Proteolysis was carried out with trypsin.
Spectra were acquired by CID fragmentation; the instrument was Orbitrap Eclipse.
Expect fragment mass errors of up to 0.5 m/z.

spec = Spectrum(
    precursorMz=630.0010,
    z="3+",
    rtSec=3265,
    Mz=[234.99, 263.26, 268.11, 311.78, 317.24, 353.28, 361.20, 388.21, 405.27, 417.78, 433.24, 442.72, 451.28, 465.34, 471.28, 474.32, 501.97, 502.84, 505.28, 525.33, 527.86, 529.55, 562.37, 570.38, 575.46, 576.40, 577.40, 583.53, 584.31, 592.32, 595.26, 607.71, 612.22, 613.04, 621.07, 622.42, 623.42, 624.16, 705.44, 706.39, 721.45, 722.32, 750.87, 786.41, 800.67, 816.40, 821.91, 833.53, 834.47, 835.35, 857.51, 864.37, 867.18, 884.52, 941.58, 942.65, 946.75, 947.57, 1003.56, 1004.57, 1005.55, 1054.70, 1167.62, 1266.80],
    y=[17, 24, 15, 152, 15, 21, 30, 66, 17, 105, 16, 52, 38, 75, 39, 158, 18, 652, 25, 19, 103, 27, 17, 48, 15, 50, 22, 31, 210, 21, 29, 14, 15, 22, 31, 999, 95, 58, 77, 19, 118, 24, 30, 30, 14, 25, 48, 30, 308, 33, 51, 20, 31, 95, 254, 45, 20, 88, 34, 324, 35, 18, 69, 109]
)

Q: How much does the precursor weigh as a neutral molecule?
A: The expression (m/z − 1.00728) × 3 evaluates to 1886.981 Da.

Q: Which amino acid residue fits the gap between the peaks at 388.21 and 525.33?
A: The peaks are 137.12 apart, matching histidine (H) with residue mass 137.06.

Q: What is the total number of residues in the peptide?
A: It contains 15 residues.

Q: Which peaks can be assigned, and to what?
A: 263.26 y(5)^2; 311.78 y(6)^2; 317.24 y(3); 361.20 y(7)^2; 388.21 y(4); 417.78 b(5)^2; 442.72 y(8)^2; 471.28 y(9)^2; 474.32 b(6)^2; 502.84 b(7)^2; 505.28 b(2); 525.33 y(5); 527.86 y(10)^2; 576.40 b(3); 577.40 b(3)+i; 584.31 b(8)^2; 592.32 y(11)^2; 622.42 y(6); 623.42 y(6)+i; 705.44 b(4); 706.39 b(4)+i; 721.45 y(7); 722.32 y(7)+i; 750.87 b(11)^2; 786.41 b(12)^2; 816.40 b(5)-18; 821.91 b(13)^2; 834.47 b(5); 835.35 b(5)+i; 857.51 b(14)^2; 884.52 y(8); 941.58 y(9); 942.65 y(9)+i; 947.57 b(6); 1004.57 b(7); 1005.55 b(7)+i; 1054.70 y(10); 1167.62 b(8); 1266.80 b(9)

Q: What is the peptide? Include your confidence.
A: (tmtpro)-EAAEELGYVPHAAAR, probability 99%

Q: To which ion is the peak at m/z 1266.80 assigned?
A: The ion observed at m/z 1266.80 is b(9). It represents the first 9 residues (EAAEELGYV), charge 1+.

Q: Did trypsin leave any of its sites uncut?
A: The peptide contains none.

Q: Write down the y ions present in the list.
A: y3, y4, y5, y6, y7, y8, y9, y10 and y11.

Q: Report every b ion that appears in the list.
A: b2, b3, b4, b5, b6, b7, b8, b9, b11, b12, b13 and b14.